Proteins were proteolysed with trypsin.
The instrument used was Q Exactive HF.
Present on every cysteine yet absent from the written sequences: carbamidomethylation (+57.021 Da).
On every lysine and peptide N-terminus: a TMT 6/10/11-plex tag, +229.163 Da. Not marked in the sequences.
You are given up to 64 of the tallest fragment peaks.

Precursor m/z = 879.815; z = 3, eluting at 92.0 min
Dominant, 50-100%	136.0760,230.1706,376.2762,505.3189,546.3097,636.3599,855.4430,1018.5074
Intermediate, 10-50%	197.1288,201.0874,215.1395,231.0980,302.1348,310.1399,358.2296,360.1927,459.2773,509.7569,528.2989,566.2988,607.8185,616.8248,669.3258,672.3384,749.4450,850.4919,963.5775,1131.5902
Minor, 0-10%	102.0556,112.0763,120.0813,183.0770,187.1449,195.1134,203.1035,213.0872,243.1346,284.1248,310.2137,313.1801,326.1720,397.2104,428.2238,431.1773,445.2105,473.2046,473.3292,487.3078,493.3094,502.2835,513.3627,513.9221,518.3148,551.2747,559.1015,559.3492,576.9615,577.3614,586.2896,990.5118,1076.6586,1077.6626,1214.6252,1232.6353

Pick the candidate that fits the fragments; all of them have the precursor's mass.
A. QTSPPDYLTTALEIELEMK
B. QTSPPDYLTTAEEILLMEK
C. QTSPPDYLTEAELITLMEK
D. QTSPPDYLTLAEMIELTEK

Candidate C, QTSPPDYLTEAELITLMEK.

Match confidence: 0.99
Fragment annotation: {"imm. E": 102.0556, "imm. Y": 136.0760, "int EA-H2O": 183.0770, "int LT-CO": 187.1449, "int PP": 195.1134, "int LT-H2O": 197.1288, "int EA": 201.0874, "int TE-CO": 203.1035, "int PD": 213.0872, "int LT": 215.1395, "whole tag": 230.1706, "int TE": 231.0980, "int EL": 243.1346, "int TEA-H2O": 284.1248, "int TEA": 302.1348, "int PPD": 310.1399, "b1": 358.2296, "y1": 376.2762, "int TEAE": 431.1773, "b2": 459.2773, "int PPDY": 473.2046, "y2-H2O": 487.3078, "y2": 505.3189, "a3": 518.3148, "b3-H2O": 528.2989, "b3": 546.3097, "int PPDYL": 586.2896, "y3": 636.3599, "y4": 749.4450, "y5": 850.4919, "b6": 855.4430, "y6": 963.5775, "a7": 990.5118, "b7": 1018.5074, "y7": 1076.6586, "y7 isotope": 1077.6626, "b8": 1131.5902, "b9-H2O": 1214.6252, "b9": 1232.6353}